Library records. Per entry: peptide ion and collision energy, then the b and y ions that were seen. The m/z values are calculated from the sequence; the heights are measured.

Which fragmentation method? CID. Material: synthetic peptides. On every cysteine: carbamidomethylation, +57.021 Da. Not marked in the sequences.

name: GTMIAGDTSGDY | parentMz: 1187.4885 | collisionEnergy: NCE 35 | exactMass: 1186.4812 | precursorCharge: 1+
# m/z,abundance,Ion
354.130,1,y3
403.201,24,b4
441.162,39,y4
474.238,86,b5
531.260,44,b6
542.209,97,y5
646.286,167,b7
657.236,62,y6
714.258,397,y7
747.334,383,b8
785.295,754,y8
834.366,313,b9
891.388,122,b10
898.379,338,y9
1006.415,999,b11
1029.419,192,y10
1130.467,7,y11
$$$$

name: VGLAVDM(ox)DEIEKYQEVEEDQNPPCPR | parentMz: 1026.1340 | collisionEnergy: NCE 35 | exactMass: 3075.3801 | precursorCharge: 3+
# m/z,abundance,Ion
313.658,5,y5(2+)
341.218,13,b4
432.202,11,y3
434.708,1,y7(2+)
440.287,14,b5
492.222,1,y8(2+)
529.255,68,y4
555.314,10,b6
556.743,5,y9(2+)
621.264,7,y10(2+)
626.308,999,y5
658.824,3,b12(2+)
670.799,5,y11(2+)
702.349,8,b7
735.320,4,y12(2+)
740.351,150,y6
740.355,150,b13(2+)
799.349,11,y13(2+)
804.385,31,b14(2+)
817.376,17,b8
868.409,89,y7
868.906,89,b15(2+)
880.881,14,y14(2+)
944.928,45,y15(2+)
946.419,28,b9
983.436,230,y8
1009.450,20,y16(2+)
1059.503,44,b10
1065.992,12,y17(2+)
1104.996,101,b19(2+)
1112.479,88,y9
1130.513,17,y18(2+)
1169.026,83,b20(2+)
1188.026,8,y19(2+)
1188.545,65,b11
1241.521,109,y10
1261.544,36,y20(2+)
1316.640,24,b12
1319.058,49,y21(2+)
1323.100,11,b23(2+)
1340.590,37,y11
1368.592,56,y22(2+)
1404.110,289,y23(2+)
1451.641,11,b25(2+)
1460.652,2,y24(2+)
1469.633,23,y12
1479.704,22,b13
1597.691,5,y13
1607.762,26,b14
1736.805,21,b15
1760.754,2,y14
1835.873,36,b16
1888.849,1,y15
1964.916,10,b17
$$$$

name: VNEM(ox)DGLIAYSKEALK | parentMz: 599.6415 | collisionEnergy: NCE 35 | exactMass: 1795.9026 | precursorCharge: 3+
# m/z,abundance,Ion
214.119,60,b2
260.197,8,y2
331.234,15,y3
338.205,9,y6(2+)
343.161,25,b3
419.737,20,y7(2+)
455.256,53,y8(2+)
460.277,19,y4
490.197,10,b4
511.798,47,y9(2+)
588.372,64,y5
605.224,4,b5
654.364,132,y12(2+)
662.245,2,b6
669.324,9,b12(2+)
675.404,17,y6
727.882,272,y13(2+)
733.845,2,b13(2+)
769.364,16,b14(2+)
775.329,106,b7
792.403,999,y14(2+)
825.906,9,b15(2+)
838.467,31,y7
849.424,433,y15(2+)
888.413,10,b8
909.504,31,y8
959.450,7,b9
1022.588,9,y9
1135.672,2,y10
1192.694,3,y11
1209.546,2,b11
$$$$

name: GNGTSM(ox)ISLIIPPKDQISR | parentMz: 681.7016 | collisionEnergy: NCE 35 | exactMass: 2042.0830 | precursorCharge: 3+
# m/z,abundance,Ion
229.093,16,b3
262.151,18,y2
330.141,39,b4
375.235,36,y3
417.173,26,b5
422.238,26,y7(2+)
470.764,396,y8(2+)
503.294,49,y4
527.306,91,y9(2+)
564.208,34,b6
583.848,68,y10(2+)
618.321,71,y5
640.390,133,y11(2+)
683.906,13,y12(2+)
713.392,32,b14(2+)
740.448,222,y13(2+)
746.416,35,y6
764.324,514,b8
813.966,205,y14(2+)
843.468,150,y7
857.482,999,y15(2+)
877.408,41,b9
891.477,211,b17(2+)
908.006,378,y16(2+)
936.517,502,y17(2+)
940.521,154,y8
990.492,22,b10
993.538,28,y18(2+)
1053.605,22,y9
1103.577,46,b11
1166.689,10,y10
1200.629,2,b12
$$$$

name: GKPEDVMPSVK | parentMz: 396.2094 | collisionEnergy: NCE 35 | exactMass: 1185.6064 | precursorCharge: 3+
# m/z,abundance,Ion
142.092,1,b3(2+)
147.113,11,y1
167.110,2,y3(2+)
186.124,109,b2
206.613,3,b4(2+)
215.637,240,y4(2+)
246.181,5,y2
264.127,27,b5(2+)
281.157,125,y5(2+)
283.176,3,b3
313.661,237,b6(2+)
330.691,56,y6(2+)
333.213,31,y3
379.181,976,b7(2+)
388.205,15,y7(2+)
412.219,33,b4
427.707,7,b8(2+)
430.266,999,y4
471.223,2,b9(2+)
501.252,102,y9(2+)
520.758,5,b10(2+)
527.246,109,b5
561.307,280,y5
626.314,176,b6
660.375,14,y6
757.355,72,b7
775.402,1,y7
941.440,1,b9
$$$$

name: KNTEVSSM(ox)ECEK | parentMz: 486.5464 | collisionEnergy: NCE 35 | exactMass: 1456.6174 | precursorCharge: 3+
# m/z,abundance,Ion
147.113,48,y1
237.121,6,b4(2+)
243.145,15,b2
276.155,42,y2
283.118,21,y4(2+)
286.656,131,b5(2+)
330.172,289,b6(2+)
344.193,19,b3
356.636,291,y5(2+)
373.688,91,b7(2+)
400.152,897,y6(2+)
436.186,242,y3
443.668,911,y7(2+)
447.205,297,b8(2+)
473.235,285,b4
511.727,174,b9(2+)
557.723,19,y9(2+)
565.229,433,y4
572.304,999,b5
591.742,118,b10(2+)
608.247,29,y10(2+)
656.263,611,b11(2+)
659.336,456,b6
665.268,88,y11(2+)
712.264,417,y5
746.368,107,b7
799.296,303,y6
886.328,156,y7
893.403,18,b8
$$$$

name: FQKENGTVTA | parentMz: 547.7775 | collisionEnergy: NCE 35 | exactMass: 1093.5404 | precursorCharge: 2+
# m/z,abundance,Ion
191.103,471,y2
276.134,416,b2
290.171,68,y3
324.161,6,b5(2+)
352.672,29,b6(2+)
391.219,19,y4
404.229,85,b3
410.214,454,y8(2+)
448.240,90,y5
452.730,131,b8(2+)
474.243,72,y9(2+)
503.254,784,b9(2+)
533.272,153,b4
562.283,54,y6
647.315,191,b5
691.326,57,y7
704.336,45,b6
805.384,212,b7
819.421,823,y8
904.452,999,b8
947.479,23,y9
1005.500,14,b9
$$$$

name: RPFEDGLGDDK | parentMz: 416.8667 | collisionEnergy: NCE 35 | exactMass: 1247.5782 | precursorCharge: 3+
# m/z,abundance,Ion
147.113,9,y1
189.087,2,y3(2+)
201.118,37,b3(2+)
217.598,23,y4(2+)
254.161,148,b2
262.140,33,y2
265.640,36,b4(2+)
274.140,48,y5(2+)
302.650,47,y6(2+)
323.153,33,b5(2+)
351.664,70,b6(2+)
360.164,54,y7(2+)
377.167,38,y3
401.230,35,b3
408.206,915,b7(2+)
424.685,2,y8(2+)
434.188,999,y4
436.717,40,b8(2+)
494.230,18,b9(2+)
498.219,200,y9(2+)
530.272,44,b4
547.272,41,y5
551.744,4,b10(2+)
604.294,27,y6
645.299,21,b5
702.321,88,b6
719.321,26,y7
815.405,3,b7
848.363,1,y8
$$$$

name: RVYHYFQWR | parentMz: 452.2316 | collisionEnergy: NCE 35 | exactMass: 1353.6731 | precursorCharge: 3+
# m/z,abundance,Ion
175.119,301,y1
181.103,16,y2(2+)
210.124,3,b3(2+)
245.132,8,y3(2+)
256.177,13,b2
278.653,386,b4(2+)
318.666,23,y4(2+)
360.185,373,b5(2+)
400.198,281,y5(2+)
419.240,764,b3
433.719,293,b6(2+)
468.727,73,y6(2+)
489.257,560,y3
497.748,100,b7(2+)
550.259,56,y7(2+)
556.299,999,b4
590.788,62,b8(2+)
599.793,51,y8(2+)
636.325,750,y4
719.362,52,b5
799.389,296,y5
866.431,12,b6
936.448,1,y6
994.489,7,b7
1099.511,2,y7
$$$$